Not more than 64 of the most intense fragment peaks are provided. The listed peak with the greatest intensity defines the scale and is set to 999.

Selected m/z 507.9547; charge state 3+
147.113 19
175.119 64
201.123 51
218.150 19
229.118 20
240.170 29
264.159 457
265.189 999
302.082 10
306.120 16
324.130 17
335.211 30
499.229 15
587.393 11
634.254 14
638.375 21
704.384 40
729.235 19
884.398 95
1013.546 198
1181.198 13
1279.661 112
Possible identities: {"ISSLTATLHAHSRK": "uncertain"}
Observed mass: 1520.842 Da
Peaks accounted for: y4²⁺ (264.16), b2 (201.12), y1 (147.11)

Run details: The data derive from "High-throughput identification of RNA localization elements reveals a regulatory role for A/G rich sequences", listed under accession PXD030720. Organism: Mus musculus. The sample: material: RNA pull-down eluate from differentiated neuronal cell lysate; extract: desthiobiotinylated RNA affinity purification. Enzyme: trypsin. Instrument = Q Exactive HF. The peak lists were processed by MaxQuant, which moves fragments of known charge to their 1+ m/z.